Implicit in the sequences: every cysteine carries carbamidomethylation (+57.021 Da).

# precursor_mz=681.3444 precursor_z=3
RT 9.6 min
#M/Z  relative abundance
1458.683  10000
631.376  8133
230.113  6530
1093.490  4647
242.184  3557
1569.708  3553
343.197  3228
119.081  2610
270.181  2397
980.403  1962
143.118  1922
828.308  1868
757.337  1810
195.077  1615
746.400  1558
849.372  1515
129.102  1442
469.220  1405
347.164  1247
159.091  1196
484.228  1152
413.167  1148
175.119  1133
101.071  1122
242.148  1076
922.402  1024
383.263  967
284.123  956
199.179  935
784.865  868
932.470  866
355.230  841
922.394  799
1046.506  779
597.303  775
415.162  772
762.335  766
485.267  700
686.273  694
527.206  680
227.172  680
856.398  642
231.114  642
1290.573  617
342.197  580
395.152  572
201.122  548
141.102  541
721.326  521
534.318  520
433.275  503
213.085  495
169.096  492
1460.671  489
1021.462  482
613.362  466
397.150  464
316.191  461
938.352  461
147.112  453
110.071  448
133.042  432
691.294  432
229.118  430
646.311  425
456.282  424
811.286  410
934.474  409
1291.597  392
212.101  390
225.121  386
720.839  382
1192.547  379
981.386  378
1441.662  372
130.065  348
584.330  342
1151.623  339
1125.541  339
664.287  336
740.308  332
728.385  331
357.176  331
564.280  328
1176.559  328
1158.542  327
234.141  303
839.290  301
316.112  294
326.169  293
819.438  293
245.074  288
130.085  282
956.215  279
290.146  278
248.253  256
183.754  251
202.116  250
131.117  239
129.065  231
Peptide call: TQLLQPADENWDPTGTKK (very strong, 99%)
Modifications: none | Calculated mass: 2041.0116 Da | Precursor error: -0.1 ppm | Backbone bonds with an ion: 12 of 17 | Residues whose order the peaks leave open: T1-Q2, P6-A7, D8-E9, G15-K17
What each peak is: 101.071 Q immonium; 129.102 y1-H2O; 130.085 y1-NH3; 141.102 int. PA-CO; 147.112 y1; 159.091 W immonium; 169.096 int. PA; 199.179 int. LL-CO; 202.116 a2; 212.101 b2-H2O; 213.085 b2-NH3; 227.172 int. LL; 230.113 b2; 242.148 int. QL; 245.074 int. DE; 284.123 int. PAD; 316.112 int. ADE; 316.191 y6^2; 326.169 b3-NH3; 343.197 b3; 355.230 int. QLL; 357.176 int. PTGT; 413.167 int. PADE; 433.275 y4; 456.282 b4; 485.267 int. PTGTK; 527.206 int. PADEN; 534.318 y5; 584.330 b5; 613.362 y6-H2O; 631.376 y6; 720.839 y13-H2O^2; 721.326 y13-NH3^2; 728.385 y7-H2O; 746.400 y7; 784.865 y14-H2O^2; 932.470 y8; 1046.506 y9; 1158.542 y10-NH3; 1290.573 y11; 1441.662 y13-NH3; 1458.683 y13; 1569.708 y14-NH3

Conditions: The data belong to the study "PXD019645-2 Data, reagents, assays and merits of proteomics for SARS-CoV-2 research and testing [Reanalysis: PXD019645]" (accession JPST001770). Digestion was done with trypsin. Spectra were acquired on Orbitrap Fusion Lumos.